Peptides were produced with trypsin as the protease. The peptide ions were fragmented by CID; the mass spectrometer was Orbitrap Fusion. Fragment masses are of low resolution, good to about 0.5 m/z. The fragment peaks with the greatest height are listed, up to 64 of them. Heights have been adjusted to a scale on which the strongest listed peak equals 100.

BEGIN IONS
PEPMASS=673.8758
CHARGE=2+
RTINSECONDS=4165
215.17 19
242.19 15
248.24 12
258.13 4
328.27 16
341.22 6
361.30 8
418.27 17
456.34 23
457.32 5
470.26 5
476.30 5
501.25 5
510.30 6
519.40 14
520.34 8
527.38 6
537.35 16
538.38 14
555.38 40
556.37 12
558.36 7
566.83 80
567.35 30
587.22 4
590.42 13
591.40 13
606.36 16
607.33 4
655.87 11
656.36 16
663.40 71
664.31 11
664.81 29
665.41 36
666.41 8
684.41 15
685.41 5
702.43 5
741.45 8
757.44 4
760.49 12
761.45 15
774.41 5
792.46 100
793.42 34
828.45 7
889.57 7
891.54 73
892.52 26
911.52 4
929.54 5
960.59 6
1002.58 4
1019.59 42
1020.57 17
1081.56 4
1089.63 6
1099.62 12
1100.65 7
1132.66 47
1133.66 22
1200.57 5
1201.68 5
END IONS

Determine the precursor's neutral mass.
Subtract 1.00728 from the m/z and multiply the result by 2: 1345.737 Da.

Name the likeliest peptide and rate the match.
TILQVEGSTGLTK (99%)

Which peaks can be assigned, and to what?
215.17  b(2)+
248.24  y(2)+
328.27  b(3)+
361.30  y(3)+
418.27  y(4)+
456.34  b(4)+
457.32  b(4)+ isotope
510.30  y(10)++
519.40  y(5)+
527.38  a(5)+
537.35  b(5)-H2O+
555.38  b(5)+
556.37  b(5)+ isotope
566.83  y(11)++
606.36  y(6)+
607.33  y(6)+ isotope
663.40  y(7)+
664.31  y(7)+ isotope
664.81  precursor-H2O++
684.41  b(6)+
685.41  b(6)+ isotope
741.45  b(7)+
774.41  y(8)-H2O+
792.46  y(8)+
793.42  y(8)+ isotope
828.45  b(8)+
891.54  y(9)+
892.52  y(9)+ isotope
911.52  b(9)-H2O+
929.54  b(9)+
1002.58  y(10)-NH3+
1019.59  y(10)+
1020.57  y(10)+ isotope
1081.56  b(11)-H2O+
1099.62  b(11)+
1100.65  b(11)+ isotope
1132.66  y(11)+
1133.66  y(11)+ isotope
1200.57  b(12)+

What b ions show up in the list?
b2, b3, b4, b5, b6, b7, b8, b9, b11 and b12.

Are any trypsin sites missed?
Zero missed sites.

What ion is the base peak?
Ion y(8)+ is the peak at m/z 792.46: the last 8 residues (EGSTGLTK), charge 1+.

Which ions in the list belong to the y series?
y2, y3, y4, y5, y6, y7, y8, y9, y10 and y11.